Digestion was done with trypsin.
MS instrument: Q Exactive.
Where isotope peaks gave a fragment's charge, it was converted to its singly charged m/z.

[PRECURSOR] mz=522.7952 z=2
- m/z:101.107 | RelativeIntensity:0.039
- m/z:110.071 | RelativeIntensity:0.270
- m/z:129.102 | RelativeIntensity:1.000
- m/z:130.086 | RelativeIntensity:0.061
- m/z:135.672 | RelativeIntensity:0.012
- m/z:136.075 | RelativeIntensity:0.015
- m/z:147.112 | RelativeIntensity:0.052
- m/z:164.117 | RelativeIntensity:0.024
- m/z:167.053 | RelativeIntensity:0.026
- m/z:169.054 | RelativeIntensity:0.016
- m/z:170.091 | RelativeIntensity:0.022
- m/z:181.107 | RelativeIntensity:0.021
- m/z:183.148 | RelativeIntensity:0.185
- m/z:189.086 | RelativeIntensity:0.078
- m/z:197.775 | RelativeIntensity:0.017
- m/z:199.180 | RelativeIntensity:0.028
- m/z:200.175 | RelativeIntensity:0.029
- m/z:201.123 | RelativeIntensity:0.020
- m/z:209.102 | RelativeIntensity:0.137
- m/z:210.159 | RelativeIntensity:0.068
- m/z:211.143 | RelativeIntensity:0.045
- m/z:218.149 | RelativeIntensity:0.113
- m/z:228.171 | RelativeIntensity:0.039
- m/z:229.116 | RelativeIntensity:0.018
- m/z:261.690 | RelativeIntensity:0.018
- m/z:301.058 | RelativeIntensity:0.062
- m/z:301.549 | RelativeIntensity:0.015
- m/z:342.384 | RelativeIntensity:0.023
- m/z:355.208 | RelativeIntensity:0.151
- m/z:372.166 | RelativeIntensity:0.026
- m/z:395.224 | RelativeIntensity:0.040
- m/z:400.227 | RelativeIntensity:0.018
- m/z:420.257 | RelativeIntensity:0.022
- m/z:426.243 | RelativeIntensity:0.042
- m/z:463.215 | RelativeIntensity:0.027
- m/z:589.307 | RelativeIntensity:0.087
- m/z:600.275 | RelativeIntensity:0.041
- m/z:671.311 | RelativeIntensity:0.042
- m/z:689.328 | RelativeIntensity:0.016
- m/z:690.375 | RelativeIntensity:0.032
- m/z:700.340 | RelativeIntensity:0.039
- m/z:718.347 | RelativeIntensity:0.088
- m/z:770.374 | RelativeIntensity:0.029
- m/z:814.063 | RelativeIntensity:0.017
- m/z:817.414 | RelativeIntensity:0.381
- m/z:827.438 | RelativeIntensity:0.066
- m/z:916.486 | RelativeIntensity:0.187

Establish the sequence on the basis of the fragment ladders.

The precursor at m/z 522.7952, charge 2+, has a neutral mass of 1043.576 Da.

y series read C-terminus first; origin at water plus a proton (19.018):
y1 147.112: +128.094 = K
y2 218.149: +71.037 = A
y3 355.208: +137.059 = H
y4 426.243: +71.035 = A
y5 589.307: +163.064 = Y
y6 718.347: +129.040 = E
y7 817.414: +99.067 = V
y8 916.486: +99.072 = V
Step from the last y ion to MH+: 128.10 = K

The b-ion series, read from the N-terminus, with a start of 1.007 (one proton):
b2 228.171: +227.164 = a gap that could be K + V
b ion 690.375: +462.204 = a gap (residues unknown)
b ion 827.438: +137.063 = H
Delta (MH+ - H2O - last b): 199.13 = a gap that could be A + K

We match the spectrum to KVVEYAHAK, calculated mass 1043.576 Da.

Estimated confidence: confident, 99%
Peak identities: 101.107 -> a1, 110.071 -> Imm-H, 129.102 -> y1-18, 130.086 -> y1-17, 136.075 -> Imm-Y, 147.112 -> y1, 181.107 -> int AH-28, 200.175 -> a2, 201.123 -> y2-17, 209.102 -> int AH, 210.159 -> b2-18, 211.143 -> b2-17, 218.149 -> y2, 228.171 -> b2, 229.116 -> int VE, 355.208 -> y3, 372.166 -> int YAH, 426.243 -> y4, 463.215 -> int VEYA, 589.307 -> y5, 690.375 -> b6, 700.340 -> y6-18, 718.347 -> y6, 817.414 -> y7, 827.438 -> b7, 916.486 -> y8